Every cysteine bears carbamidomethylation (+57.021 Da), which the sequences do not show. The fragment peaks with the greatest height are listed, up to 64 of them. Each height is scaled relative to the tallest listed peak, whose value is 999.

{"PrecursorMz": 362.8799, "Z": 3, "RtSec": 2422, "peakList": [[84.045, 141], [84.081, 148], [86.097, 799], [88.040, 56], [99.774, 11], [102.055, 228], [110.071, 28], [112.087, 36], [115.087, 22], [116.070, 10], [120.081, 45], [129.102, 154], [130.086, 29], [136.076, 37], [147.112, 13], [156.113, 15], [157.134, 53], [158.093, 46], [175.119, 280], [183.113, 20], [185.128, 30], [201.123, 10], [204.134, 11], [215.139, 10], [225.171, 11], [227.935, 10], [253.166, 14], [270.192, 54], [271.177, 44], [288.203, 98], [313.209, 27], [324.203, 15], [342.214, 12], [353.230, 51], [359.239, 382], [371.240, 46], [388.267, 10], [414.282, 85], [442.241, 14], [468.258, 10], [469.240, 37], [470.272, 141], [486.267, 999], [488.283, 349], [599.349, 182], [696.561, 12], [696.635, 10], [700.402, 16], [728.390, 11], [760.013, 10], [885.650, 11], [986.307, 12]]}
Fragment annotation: y1 +R (175.119), y2 +L (288.203), y3 +A (359.239), y4 +E (488.283), b2 +RL (270.192), b3 +T (371.240), b4 +D (486.267), b5 +L (599.349), b6 +E (728.390), y1-NH3 (158.093), y2-NH3 (271.177), y3-NH3 (342.214), y4-H2O (470.272), b2-NH3 (253.166), b3-H2O (353.230), b4-H2O (468.258), b4-NH3 (469.240), a6 (700.402), internal-AL-CO (157.134), internal-AL (185.128), internal-LT (215.139), E-H2O immonium (84.045), L/I immonium (86.097), D immonium (88.040), E immonium (102.055), R-NH3 immonium (112.087)
Best candidate: RLTDLEALR, high, 99%
Error: -1.3 ppm | Backbone bonds with an ion: 7 of 8 | Measured neutral mass: 1085.618 Da

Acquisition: The sample was obtained from Schistosoma mansoni. Conditions of this sample: material: esophageal fragment; time: adult, 45 days after mouse infection. Proteins were proteolysed with trypsin.